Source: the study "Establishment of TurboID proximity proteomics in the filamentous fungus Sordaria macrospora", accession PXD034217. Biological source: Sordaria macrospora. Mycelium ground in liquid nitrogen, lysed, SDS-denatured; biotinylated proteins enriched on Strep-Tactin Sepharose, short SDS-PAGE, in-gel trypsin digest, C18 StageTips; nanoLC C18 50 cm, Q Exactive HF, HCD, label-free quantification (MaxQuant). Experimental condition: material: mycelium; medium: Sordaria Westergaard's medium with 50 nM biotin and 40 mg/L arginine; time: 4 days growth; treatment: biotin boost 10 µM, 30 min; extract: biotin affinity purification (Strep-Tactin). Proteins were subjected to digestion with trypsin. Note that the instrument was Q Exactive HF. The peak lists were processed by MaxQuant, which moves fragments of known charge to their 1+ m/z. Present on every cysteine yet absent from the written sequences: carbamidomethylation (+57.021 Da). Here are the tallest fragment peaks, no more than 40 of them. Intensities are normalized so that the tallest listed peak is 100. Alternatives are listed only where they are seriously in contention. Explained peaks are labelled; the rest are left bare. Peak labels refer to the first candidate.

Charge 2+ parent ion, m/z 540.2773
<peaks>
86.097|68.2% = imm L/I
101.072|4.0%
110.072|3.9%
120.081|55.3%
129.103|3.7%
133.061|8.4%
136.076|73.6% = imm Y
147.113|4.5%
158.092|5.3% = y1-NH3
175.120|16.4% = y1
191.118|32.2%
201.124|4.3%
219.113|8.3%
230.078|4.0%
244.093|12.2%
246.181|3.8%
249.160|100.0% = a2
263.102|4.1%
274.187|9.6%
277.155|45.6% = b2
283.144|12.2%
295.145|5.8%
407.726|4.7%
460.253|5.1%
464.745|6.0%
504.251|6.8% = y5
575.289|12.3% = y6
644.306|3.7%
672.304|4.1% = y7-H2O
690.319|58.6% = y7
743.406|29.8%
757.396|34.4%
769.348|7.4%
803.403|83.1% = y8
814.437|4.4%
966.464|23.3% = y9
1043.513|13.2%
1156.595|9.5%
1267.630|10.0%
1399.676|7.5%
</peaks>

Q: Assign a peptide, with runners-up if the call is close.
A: IYLS[Formyl]ANSGAR (confidence 90%)

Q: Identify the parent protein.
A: Biotin carboxylase (SMACR_09567, A0A8S8ZG96), residues 1647 to 1656.

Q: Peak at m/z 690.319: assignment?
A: m/z 690.319 is labelled y7, which refers to the last 7 residues (SANSGAR), charge 1+.

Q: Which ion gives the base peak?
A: Identity of m/z 249.160: a2 - the first 2 residues (IY), charge 1+, minus CO.

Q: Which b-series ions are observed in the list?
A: b2.